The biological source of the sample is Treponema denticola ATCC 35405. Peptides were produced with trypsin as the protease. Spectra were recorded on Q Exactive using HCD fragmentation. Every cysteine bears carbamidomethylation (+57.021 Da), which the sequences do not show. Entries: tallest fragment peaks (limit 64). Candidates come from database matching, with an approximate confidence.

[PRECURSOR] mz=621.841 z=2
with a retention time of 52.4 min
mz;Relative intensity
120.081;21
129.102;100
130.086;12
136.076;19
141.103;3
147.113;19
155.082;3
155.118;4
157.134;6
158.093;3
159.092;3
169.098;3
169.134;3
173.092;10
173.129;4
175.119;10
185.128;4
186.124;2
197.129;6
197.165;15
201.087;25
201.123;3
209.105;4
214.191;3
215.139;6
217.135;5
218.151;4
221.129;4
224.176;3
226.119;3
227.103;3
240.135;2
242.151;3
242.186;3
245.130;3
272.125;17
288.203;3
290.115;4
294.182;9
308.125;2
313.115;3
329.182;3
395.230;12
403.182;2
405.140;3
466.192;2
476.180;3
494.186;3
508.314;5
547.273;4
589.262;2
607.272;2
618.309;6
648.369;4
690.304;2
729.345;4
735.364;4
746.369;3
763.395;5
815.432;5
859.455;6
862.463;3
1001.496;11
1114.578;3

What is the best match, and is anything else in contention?
#1 KIADGSYLTFK [0.99]

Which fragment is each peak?
- F immonium, 120.081
- y1-H2O, 129.102
- y1-NH3, 130.086
- Y immonium, 136.076
- y1, 147.113
- a2, 214.191
- b2-H2O, 224.176
- b2, 242.186
- int(GSY-H2O), 290.115
- y2, 294.182
- int(GSY), 308.125
- y3, 395.230
- y4, 508.314
- b7, 735.364
- y7, 815.432
- y9, 1001.496
- y10, 1114.578

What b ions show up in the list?
b2 and b7.